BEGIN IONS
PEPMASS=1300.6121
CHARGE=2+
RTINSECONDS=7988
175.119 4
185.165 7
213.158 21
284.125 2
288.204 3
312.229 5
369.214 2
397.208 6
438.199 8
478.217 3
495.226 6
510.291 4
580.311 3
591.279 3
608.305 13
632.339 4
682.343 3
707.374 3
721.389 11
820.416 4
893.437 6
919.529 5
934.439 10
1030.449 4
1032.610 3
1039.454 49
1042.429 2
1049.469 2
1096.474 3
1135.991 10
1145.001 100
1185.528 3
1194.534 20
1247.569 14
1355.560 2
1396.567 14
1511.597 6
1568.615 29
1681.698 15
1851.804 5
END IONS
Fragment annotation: y1 at 175.119; a2 at 185.165; b2 at 213.158; internal PEG at 284.125; y2 at 288.204; b3 at 312.229; internal PEGI at 397.208; internal PNPE at 438.199; internal PEGII at 510.291; internal PNPEGI at 608.305; y5 at 632.339; b9 at 919.529; y8 at 934.439; y19-H2O++ at 1030.449; b10 at 1032.610; y19++ at 1039.454; y9 at 1049.469; y20++ at 1096.474; y21-H2O++ at 1135.991; y21++ at 1145.001; y22-H2O++ at 1185.528; y22++ at 1194.534; y11 at 1247.569; y12 at 1396.567; y13 at 1511.597; y14 at 1568.615; y15 at 1681.698; y17 at 1851.804
Possible peptides: {"VIVPNPEGIIGDC[Methylthio]PTDNGMTNEIR": 0.99}
Calculated monoisotopic mass: 2599.2080 Da
Mass error: +0.6 ppm
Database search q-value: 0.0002
Protein: Venom allergen/ancylostoma secreted protein-like 3 isoform 1 (G4XWX0)
Location: 238-261
Taxon: Heligmosomoides polygyrus
Termini: one end was not made by the enzyme
Residues whose order the peaks leave open: V1-I2, P6-E7, G8-I9, P14-T15, N17-M19, T20-E22

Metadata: This one is from Heligmosomoides polygyrus bakeri. The peptides result from digestion with trypsin. Spectra from LTQ Orbitrap Elite.